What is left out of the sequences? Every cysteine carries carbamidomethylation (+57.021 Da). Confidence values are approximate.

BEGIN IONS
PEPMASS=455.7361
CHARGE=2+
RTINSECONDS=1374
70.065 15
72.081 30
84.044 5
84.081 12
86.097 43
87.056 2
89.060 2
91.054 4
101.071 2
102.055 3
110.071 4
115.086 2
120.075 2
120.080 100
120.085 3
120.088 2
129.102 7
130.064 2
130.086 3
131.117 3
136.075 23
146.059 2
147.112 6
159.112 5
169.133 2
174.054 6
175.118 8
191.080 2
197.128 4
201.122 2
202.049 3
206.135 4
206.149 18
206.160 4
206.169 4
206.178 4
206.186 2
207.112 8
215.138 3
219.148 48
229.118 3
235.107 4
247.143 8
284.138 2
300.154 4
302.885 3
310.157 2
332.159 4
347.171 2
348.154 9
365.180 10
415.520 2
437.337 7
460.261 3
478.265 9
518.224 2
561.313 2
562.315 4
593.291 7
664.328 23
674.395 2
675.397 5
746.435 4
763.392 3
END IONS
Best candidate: FVADLW(+31.99)K (prob. 90%)
Mods: dioxidation on W6 | Chemical formula: C44H63N9O12 | Calculated monoisotopic mass: 909.4596 Da | Share of listed intensity explained: 64% | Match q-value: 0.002 | Protein match: Myosin-11 (Myh11, O08638) | Taxon: Mus musculus | Order not fixed by the main ion series: none
Identified fragments: 72.08 V immonium; 84.08 K-NH3 immonium; 86.10 L/I immonium; 120.08 F immonium; 129.10 y1-H2O; 130.09 y1-NH3; 147.11 y1; 201.12 internal-DL-CO; 219.15 a2; 229.12 internal-DL; 247.14 b2; 300.15 internal-ADL; 332.16 internal-LW(+31.99); 347.17 y2-H2O; 348.15 y2-NH3; 365.18 y2; 478.27 y3; 518.22 internal-ADLW(+31.99); 593.29 y4; 664.33 y5; 763.39 y6

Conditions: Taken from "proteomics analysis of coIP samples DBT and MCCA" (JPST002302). In terms of species, the sample is from Mus musculus. Recorded for this sample: treatment: anti-DBT antibody pull-down. Digestion: trypsin. Setup: Q Exactive, HCD.